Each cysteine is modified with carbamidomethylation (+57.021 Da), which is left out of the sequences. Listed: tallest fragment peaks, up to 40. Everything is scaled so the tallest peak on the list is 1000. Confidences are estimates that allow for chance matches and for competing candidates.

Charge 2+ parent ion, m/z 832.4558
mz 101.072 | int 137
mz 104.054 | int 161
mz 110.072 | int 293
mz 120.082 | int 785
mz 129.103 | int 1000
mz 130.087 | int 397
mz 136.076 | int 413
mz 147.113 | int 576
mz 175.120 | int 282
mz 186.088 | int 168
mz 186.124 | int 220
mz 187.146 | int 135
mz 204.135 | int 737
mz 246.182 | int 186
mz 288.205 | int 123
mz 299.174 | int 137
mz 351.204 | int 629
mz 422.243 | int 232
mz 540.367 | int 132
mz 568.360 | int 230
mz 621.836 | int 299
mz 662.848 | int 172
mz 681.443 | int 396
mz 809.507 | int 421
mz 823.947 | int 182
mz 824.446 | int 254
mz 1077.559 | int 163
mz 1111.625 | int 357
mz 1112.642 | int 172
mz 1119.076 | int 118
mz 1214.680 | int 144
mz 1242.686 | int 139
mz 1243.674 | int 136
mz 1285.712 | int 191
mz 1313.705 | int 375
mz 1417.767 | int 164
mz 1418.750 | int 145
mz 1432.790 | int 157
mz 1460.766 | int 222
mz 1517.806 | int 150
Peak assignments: 147.113 = y1; 204.135 = y2; 351.204 = y3; 422.243 = y4; 568.360 = b5; 681.443 = b6; 809.507 = b7; 1111.625 = b10; 621.836 = b11++; 1313.705 = b12; 1460.766 = b13; 1517.806 = b14; 129.103 = y1-H2O; 130.087 = y1-NH3; 186.124 = y2-H2O; 1418.750 = y13-H2O; 540.367 = a5; 1285.712 = a12; 823.947 = prec-NH3++; 299.174 = int. ALN; 101.072 = immonium Q; 104.054 = immonium M; 120.082 = immonium F; 824.446 = prec-NH3++ 13C
Peptide: RALNILQSTNMAFGK (0.99)
Calculated monoisotopic mass: 1662.8876 Da | Precursor error: +5.7 ppm | Matched intensity: 74% | Bond coverage: 8 of 14 | Protein match: Replication factor C subunit 5 (RFC5, P40937) | Position in protein: 215-229 | Protein's organism: Homo sapiens

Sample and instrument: Taxonomy: Homo sapiens. Sample details: material: cell line; strain: IOSE397. The digesting enzyme was trypsin. Fragmentation was done with HCD.